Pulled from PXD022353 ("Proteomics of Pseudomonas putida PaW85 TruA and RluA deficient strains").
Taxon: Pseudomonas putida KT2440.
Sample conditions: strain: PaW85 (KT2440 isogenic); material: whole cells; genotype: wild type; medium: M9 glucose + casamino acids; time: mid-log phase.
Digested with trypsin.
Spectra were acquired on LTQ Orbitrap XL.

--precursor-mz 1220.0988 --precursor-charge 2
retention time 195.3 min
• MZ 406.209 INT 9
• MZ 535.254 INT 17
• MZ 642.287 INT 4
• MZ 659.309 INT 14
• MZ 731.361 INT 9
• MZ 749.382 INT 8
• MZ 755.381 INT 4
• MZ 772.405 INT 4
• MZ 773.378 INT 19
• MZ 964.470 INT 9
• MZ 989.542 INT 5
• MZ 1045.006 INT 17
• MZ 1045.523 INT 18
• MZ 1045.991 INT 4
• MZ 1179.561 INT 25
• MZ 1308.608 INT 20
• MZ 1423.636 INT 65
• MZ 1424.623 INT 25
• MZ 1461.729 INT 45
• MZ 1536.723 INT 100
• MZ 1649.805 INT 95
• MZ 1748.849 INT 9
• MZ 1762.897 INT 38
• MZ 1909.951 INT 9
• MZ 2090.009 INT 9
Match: TLNNSFIILDESQNTTLEQMK, probability 90%
PTMs: none
Molecular formula: C104H171N27O38S
Error: -6.9 ppm
Protein's organism: Pseudomonas putida
Measured neutral mass: 2438.183 Da
Labelled peaks:
• MZ 406.209 INT 9 = y(3)
• MZ 535.254 INT 17 = y(4)
• MZ 642.287 INT 4 = ?
• MZ 659.309 INT 14 = b(6)-H2O
• MZ 731.361 INT 9 = ?
• MZ 749.382 INT 8 = y(6)
• MZ 755.381 INT 4 = ?
• MZ 772.405 INT 4 = b(7)-H2O
• MZ 773.378 INT 19 = b(7)-NH3
• MZ 964.470 INT 9 = y(8)
• MZ 989.542 INT 5 = ?
• MZ 1045.006 INT 17 = ?
• MZ 1045.523 INT 18 = ?
• MZ 1045.991 INT 4 = ?
• MZ 1179.561 INT 25 = y(10)
• MZ 1308.608 INT 20 = y(11)
• MZ 1423.636 INT 65 = y(12)
• MZ 1424.623 INT 25 = ?
• MZ 1461.729 INT 45 = ?
• MZ 1536.723 INT 100 = y(13)
• MZ 1649.805 INT 95 = y(14)
• MZ 1748.849 INT 9 = ?
• MZ 1762.897 INT 38 = y(15)
• MZ 1909.951 INT 9 = y(16)
• MZ 2090.009 INT 9 = ?